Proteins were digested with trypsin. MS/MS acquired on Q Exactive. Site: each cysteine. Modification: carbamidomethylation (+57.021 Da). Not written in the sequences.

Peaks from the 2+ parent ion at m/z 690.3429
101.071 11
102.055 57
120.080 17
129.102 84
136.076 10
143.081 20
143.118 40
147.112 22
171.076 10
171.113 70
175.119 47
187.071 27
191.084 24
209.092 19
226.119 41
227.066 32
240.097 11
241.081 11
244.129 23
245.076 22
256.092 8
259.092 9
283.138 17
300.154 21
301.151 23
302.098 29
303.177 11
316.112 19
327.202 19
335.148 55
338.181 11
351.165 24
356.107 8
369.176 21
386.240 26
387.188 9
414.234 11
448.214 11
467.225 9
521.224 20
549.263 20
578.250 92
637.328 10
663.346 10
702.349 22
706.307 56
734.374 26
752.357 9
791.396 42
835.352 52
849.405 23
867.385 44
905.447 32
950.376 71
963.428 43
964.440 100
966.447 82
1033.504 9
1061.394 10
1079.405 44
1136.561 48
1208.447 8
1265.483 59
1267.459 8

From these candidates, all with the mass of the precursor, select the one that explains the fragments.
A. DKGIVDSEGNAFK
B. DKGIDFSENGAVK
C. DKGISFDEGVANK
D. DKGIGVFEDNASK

Choice A, DKGIVDSEGNAFK. Matching the b and y ions to the spectrum gives 8 for A, 6 for B, 6 for C and 6 for D.

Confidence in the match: near certain, 99%
Peak annotations: 102.055: imm E | 120.080: imm F | 129.102: y1-H2O | 147.112: y1 | 226.119: b2-H2O | 244.129: b2 | 283.138: b3-H2O | 301.151: b3 | 386.240: a4 | 414.234: b4 | 752.357: y7 | 867.385: y8 | 966.447: y9 | 1136.561: y11
Apparently also in the isolation window: LGEEDEQGWCR (2+), giving 171.113: b2 | 175.119: y1 | 300.154: b3 | 335.148: y2 | 521.224: y3 | 578.250: y4 | 706.307: y5 | 835.352: y6 | 950.376: y7 | 1265.483: y10